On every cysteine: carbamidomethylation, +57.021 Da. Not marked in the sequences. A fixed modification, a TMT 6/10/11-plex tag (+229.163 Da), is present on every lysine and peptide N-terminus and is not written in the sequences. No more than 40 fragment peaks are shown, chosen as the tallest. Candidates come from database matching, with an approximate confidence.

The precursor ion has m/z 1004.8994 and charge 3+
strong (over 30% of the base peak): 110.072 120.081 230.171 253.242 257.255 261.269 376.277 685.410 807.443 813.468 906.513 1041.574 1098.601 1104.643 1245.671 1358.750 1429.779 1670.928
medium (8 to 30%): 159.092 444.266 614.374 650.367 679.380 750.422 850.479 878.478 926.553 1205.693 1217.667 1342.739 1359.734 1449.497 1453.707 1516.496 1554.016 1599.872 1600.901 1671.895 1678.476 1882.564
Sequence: VDLGAQIDGFIAVAAHTVVVGASTDK
Reliability: 99%
Next best: none close
Mods: only the fixed ones
Elemental formula: C129[13C]8H224N32[15N]2O41
Calculated mass: 3011.6697 Da
Precursor error: +2.2 ppm
Bond coverage: 19 of 25
From protein: Peptidase M24 domain-containing protein (MGAL_10B088931, A0A8B6DFV3)
Organism: Mytilus galloprovincialis
Precursor neutral mass: 3011.676 Da
Residues the ladder does not order: V1-D2, L3-G4, V13-A14, S23-D25
Labelled peaks: 376.277 -> y1 +K, 679.380 -> y4 +STD, 750.422 -> y5 +A, 807.443 -> y6 +G, 906.513 -> y7 +V, 1104.643 -> y9 +VV, 1205.693 -> y10 +T, 1342.739 -> y11 +H, 444.266 -> b2 +VD, 614.374 -> b4 +LG, 685.410 -> b5 +A, 813.468 -> b6 +Q, 926.553 -> b7 +I, 1041.574 -> b8 +D, 1098.601 -> b9 +G, 1245.671 -> b10 +F, 1358.750 -> b11 +I, 1429.779 -> b12 +A, 1599.872 -> b14 +VA, 1670.928 -> b15 +A, 1217.667 -> a10, 110.072 -> imm(H), 120.081 -> imm(F), 230.171 -> whole tag

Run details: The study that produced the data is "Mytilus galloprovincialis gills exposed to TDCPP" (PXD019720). Sample from Mytilus galloprovincialis. Conditions of this sample: run type: fraction series; material: gills; mixed conditions: control, solvent control (acetone) and TDCPP 10 µg/L at 7 and 28 days; extract: high pH reversed-phase peptide fraction; fraction: fraction 7. Peptides were produced with trypsin as the protease. MS/MS acquired on LTQ Orbitrap Elite.